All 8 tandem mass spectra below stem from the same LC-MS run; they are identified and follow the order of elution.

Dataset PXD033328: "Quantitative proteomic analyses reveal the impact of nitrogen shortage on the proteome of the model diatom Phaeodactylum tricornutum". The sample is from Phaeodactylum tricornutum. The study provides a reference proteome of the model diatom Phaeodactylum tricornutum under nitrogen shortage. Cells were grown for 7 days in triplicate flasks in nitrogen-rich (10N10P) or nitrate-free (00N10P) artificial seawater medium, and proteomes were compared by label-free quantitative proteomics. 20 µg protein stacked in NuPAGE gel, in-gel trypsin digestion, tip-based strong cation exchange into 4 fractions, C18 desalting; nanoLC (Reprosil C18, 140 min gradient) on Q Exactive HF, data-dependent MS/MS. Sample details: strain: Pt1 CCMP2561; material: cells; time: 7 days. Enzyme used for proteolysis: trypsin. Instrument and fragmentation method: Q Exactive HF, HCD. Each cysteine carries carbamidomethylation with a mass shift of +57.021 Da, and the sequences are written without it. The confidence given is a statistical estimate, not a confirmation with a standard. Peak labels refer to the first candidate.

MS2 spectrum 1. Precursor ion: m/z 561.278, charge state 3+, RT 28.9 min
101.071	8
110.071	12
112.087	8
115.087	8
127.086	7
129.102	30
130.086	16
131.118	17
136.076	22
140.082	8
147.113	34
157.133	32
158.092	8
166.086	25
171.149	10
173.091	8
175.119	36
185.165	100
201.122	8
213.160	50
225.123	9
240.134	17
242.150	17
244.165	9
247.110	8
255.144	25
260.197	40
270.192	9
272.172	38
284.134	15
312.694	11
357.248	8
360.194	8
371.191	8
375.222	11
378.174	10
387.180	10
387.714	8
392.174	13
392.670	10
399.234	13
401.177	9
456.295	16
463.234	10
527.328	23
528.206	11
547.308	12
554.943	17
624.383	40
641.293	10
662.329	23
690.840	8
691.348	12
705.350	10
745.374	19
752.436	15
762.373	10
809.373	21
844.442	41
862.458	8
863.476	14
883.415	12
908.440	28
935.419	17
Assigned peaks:
175.12,y1 +R
272.17,y2 +P
456.30,y4 +AI
527.33,y5 +A
624.38,y6 +P
312.69,y6++
752.44,y8 +GA
270.19,b2 +RI
401.18,b6++
158.09,y1-NH3
255.14,y2-NH3
863.48,y9-H2O
127.09,b2-NH3++
392.17,b6-H2O++
240.13,int(APA)
101.07,immonium Q
112.09,immonium R-NH3
136.08,immonium Y
Potential peptides:
1) RIESYQEGAPAAIPR, carrying an aluminium ion in place of three protons (+23.958 Da) at an undetermined site (confidence 90%)

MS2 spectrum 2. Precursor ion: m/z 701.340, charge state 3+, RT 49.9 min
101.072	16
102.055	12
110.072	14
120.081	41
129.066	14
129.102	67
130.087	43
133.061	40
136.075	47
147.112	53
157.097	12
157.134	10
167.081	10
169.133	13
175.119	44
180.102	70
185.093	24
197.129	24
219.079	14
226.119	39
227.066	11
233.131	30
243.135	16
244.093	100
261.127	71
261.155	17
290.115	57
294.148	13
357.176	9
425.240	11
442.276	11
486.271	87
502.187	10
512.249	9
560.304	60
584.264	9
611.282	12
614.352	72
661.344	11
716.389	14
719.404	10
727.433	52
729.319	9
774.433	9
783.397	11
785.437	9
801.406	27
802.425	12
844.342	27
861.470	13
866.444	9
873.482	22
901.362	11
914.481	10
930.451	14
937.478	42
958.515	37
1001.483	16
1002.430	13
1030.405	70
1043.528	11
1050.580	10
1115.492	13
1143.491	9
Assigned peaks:
147.11,y1 +K
560.30,y5
661.34,y6 +T
774.43,y7 +L
861.47,y8 +S
958.52,y9 +P
502.19,b4
729.32,b6 +LN
844.34,b7 +D
901.36,b8 +G
1030.41,b9 +E
1143.49,b10 +L
129.10,y1-H2O
130.09,y1-NH3
1115.49,a10
101.07,immonium Q
102.06,immonium E
Potential peptides:
1) DRDDLNDGELPSLTPTSQK with an M+1 precursor (confidence 99%)
Elemental formula: C86H141N25O36 | Calculated monoisotopic mass: 2099.9971 Da

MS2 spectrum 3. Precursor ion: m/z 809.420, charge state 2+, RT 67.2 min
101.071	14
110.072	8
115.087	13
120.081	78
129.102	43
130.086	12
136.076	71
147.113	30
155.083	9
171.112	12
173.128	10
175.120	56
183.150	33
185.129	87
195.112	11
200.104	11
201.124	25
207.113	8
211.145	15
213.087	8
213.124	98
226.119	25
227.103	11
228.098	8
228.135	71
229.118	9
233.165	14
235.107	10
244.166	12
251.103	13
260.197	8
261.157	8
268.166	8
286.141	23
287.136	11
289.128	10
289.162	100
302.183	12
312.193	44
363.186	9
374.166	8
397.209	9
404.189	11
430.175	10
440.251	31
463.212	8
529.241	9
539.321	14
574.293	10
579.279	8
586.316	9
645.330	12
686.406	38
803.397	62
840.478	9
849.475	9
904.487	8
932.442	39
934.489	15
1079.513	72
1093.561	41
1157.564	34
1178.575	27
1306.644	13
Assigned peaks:
175.12,y1 +R
289.16,y2 +N
404.19,y3 +D
574.29,y5 +GI
645.33,y6 +A
803.40,y8 +GT
932.44,y9 +E
1079.51,y10 +F
1178.58,y11 +V
1306.64,y12 +Q
213.12,b2 +(+42.01)-AV
312.19,b3 +V
440.25,b4 +Q
539.32,b5 +V
195.11,b2-H2O
185.13,a2
171.11,int(GI)
201.12,int(ID-CO)
228.14,int(VQ)
229.12,int(ID)
286.14,int(GID)
287.14,int(GTAG)
101.07,immonium Q
120.08,immonium F
Potential peptides:
1) (+42.01)-AVVQVFEGTAGIDNR (confidence 85%)
Elemental formula: C70H112N20O24 | Calculated monoisotopic mass: 1616.8158 Da

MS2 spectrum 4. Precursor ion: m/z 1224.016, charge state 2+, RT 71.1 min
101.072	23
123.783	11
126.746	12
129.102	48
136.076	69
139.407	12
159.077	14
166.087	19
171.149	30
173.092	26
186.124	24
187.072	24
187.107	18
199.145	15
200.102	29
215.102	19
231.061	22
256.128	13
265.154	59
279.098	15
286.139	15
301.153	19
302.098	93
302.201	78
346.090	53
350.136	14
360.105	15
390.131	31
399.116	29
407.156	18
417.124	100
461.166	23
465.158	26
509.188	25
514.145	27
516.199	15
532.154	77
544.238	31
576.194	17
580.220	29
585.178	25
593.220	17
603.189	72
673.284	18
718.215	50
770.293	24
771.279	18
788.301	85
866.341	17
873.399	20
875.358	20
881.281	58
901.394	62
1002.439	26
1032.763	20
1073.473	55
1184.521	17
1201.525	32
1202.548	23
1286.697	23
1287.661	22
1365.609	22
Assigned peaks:
166.09,y1 +F
265.15,y2 +V
186.12,b2 +GK
544.24,b5 +END
673.28,b6 +E
788.30,b7 +D
901.39,b8 +I
1002.44,b9 +T
1073.47,b10 +A
1201.53,b11 +Q
770.29,b7-H2O
771.28,b7-NH3
1184.52,b11-NH3
873.40,a8
286.14,int(ADV)
301.15,int(TAQ)
302.10,int(DAD)
346.09,int(DDD)
350.14,int(YDA)
360.11,int(DED)
407.16,int(QYD)
417.12,int(DADD)
465.16,int(YDAD)
101.07,immonium Q
136.08,immonium Y
Potential peptides:
1) GKENDEDITAQYDADDDADVVF with an M+2 precursor (confidence 90%)
Elemental formula: C102H149N25O45 | Calculated monoisotopic mass: 2444.0139 Da

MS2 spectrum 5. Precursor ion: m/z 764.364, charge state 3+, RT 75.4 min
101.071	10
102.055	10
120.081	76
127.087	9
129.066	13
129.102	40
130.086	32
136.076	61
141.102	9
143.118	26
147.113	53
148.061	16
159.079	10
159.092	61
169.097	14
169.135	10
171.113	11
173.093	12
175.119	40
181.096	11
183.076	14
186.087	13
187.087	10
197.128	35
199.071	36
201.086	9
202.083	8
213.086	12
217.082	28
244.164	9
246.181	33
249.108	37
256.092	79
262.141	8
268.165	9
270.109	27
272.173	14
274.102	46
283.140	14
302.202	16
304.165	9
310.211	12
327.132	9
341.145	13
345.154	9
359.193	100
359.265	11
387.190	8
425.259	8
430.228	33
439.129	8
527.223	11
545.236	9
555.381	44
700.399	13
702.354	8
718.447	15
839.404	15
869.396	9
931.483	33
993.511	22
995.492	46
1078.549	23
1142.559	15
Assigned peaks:
147.11,y1 +K
246.18,y2 +V
359.27,y3 +I
555.38,y5 +PV
718.45,y6 +Y
993.51,y8 +CD
702.35,y12++
201.09,b2 +EA
545.24,b5 +SAW
129.10,y1-H2O
130.09,y1-NH3
183.08,b2-H2O
270.11,b3-H2O
341.15,b4-H2O
527.22,b5-H2O
102.06,a1
173.09,a2
283.14,int(PAN)
310.21,int(PVI)
327.13,int(NDP)
345.15,int(SAW)
439.13,int(CDY)
101.07,immonium Q
136.08,immonium Y
159.09,immonium W
Potential peptides:
1) EASAWINDPANQCDYPVIVK with an M+1 precursor (confidence 85%)
2) EASAWIN(+0.98)DPANQCDYPVIVK (confidence 5%)
Elemental formula: C101H152N26O33S | Calculated monoisotopic mass: 2289.0736 Da

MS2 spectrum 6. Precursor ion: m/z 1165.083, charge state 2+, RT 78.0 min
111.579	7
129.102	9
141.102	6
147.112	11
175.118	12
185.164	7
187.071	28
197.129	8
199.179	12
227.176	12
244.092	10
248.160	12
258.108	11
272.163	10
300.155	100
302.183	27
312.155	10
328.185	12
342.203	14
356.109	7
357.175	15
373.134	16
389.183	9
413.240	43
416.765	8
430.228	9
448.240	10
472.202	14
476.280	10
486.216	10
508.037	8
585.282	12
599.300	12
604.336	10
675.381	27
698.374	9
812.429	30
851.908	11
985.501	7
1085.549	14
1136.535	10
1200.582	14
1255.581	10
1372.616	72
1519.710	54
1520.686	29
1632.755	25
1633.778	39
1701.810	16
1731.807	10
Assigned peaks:
147.11,y1 +K
248.16,y2 +T
448.24,y4 +EA
187.07,b2 +DA
300.16,b3 +I
413.24,b4 +L
129.10,y1-H2O
430.23,y4-H2O
272.16,a3
312.16,int(VDP)
328.19,int(LVD)
Potential peptides:
1) DAILVDPVDTQVDRDIDEATK with an M+1 precursor (confidence 90%)
Elemental formula: C98H162N26O39 | Calculated monoisotopic mass: 2327.1492 Da

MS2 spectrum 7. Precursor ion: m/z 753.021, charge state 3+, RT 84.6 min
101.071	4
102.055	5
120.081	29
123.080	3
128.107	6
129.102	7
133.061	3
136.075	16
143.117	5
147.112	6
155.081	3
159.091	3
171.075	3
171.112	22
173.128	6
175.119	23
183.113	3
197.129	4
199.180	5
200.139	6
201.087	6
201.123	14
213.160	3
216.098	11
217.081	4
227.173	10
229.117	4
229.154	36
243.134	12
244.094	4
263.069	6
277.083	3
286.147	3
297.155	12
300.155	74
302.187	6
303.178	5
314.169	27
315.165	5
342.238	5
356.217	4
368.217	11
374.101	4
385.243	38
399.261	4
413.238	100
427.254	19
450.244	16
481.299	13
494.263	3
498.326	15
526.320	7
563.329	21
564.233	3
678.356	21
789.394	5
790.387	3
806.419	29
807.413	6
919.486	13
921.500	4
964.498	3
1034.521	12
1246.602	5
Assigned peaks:
175.12,y1 +R
303.18,y2 +Q
450.24,y3 +F
563.33,y4 +L
678.36,y5 +D
806.42,y6 +Q
919.49,y7 +L
1034.52,y8 +D
201.12,b2 +VT
315.17,b3 +N
286.15,y2-NH3
789.39,y6-NH3
1246.60,y10-CH4SO
183.11,b2-H2O
297.16,b3-H2O
173.13,a2
101.07,immonium Q
102.06,immonium E
120.08,immonium F
Potential peptides:
1) VTNLSENTSEM(+15.99)DLQDLFQR with an M+1 precursor (confidence 98%)
Elemental formula: C93H150N26O37S | Calculated monoisotopic mass: 2255.0376 Da

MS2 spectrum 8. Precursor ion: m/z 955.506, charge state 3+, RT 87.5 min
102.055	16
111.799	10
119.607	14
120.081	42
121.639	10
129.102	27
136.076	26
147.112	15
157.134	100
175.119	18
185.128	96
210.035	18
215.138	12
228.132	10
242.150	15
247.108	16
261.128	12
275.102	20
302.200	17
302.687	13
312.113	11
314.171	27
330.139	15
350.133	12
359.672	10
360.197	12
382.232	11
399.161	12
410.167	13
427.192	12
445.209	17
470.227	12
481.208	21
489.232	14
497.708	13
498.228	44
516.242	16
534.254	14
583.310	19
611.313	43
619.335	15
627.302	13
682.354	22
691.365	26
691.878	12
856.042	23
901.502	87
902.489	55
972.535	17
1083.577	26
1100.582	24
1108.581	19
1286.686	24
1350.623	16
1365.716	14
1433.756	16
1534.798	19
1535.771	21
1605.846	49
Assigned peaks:
147.11,y1 +K
691.37,y6
901.50,y8 +PI
972.54,y9 +A
1100.58,y10 +Q
1286.69,y12 +SV
1433.76,y13 +F
1534.80,y14 +T
1605.85,y15 +A
1108.58,y22++
185.13,b2 +AL
314.17,b3 +E
534.25,b5 +YG
129.10,y1-H2O
1083.58,y10-NH3
516.24,b5-H2O
157.13,a2
228.13,int(VQ)
330.14,int(ASGN)
350.13,int(EYG)
427.19,int(PASGN)
498.23,int(PASGNA)
627.30,int(PISEEA)
102.06,immonium E
120.08,immonium F
136.08,immonium Y
Potential peptides:
1) ALEYGLPASGNAIATFSVQAPISEEAKK with an M+2 precursor (confidence 90%)
Elemental formula: C128H204N32O42 | Calculated monoisotopic mass: 2861.4811 Da